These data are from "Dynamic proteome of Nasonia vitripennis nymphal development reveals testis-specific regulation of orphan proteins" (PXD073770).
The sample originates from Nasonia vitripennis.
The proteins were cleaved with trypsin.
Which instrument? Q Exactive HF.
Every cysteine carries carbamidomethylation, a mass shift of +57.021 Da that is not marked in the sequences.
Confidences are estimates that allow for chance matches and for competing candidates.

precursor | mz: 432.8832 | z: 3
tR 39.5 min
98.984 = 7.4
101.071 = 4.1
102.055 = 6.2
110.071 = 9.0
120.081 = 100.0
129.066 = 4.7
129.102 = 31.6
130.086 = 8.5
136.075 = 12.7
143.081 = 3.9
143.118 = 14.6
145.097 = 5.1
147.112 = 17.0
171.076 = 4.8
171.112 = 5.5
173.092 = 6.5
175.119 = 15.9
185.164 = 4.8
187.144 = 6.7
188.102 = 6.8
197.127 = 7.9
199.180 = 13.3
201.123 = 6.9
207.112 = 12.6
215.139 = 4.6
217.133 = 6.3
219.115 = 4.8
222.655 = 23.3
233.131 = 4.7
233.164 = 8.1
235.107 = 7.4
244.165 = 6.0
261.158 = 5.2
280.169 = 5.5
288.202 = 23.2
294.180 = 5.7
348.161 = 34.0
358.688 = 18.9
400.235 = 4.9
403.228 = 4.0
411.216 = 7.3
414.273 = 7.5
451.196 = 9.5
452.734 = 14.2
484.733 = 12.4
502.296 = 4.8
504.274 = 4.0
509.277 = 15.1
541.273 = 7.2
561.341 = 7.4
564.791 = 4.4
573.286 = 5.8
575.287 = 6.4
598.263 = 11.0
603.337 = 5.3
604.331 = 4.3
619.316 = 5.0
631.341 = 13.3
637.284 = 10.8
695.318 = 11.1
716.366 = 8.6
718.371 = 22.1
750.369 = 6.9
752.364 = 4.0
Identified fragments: 120.081 [Imm-F]; 222.655 [y3²⁺]; 175.119 [y1]; 509.277 [y8-CH4SO²⁺]; 452.734 [y7-CH4SO²⁺]; 484.733 [y7²⁺]; 411.216 [y6²⁺]; 541.273 [y8²⁺]; 188.102 [a2]; 280.169 [y4²⁺]
Best hit: NTIM(+15.99)FDDIRR (prob. 99%)
Mods: oxidation on M4
Calculated mass: 1295.6292 Da
Matched intensity: 30%
Bond coverage: 6 of 9
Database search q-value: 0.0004
Taxon: Nasonia vitripennis
Residues the ladder does not order: N1-T2, F5-D6, I8-R9
Probable second peptide in the scan: FSEVDIR (2+, m/z 433.22): 235.107 [b2]; 288.202 [y2]; 403.228 [y3]; 502.296 [y4]; 631.341 [y5]; 718.371 [y6]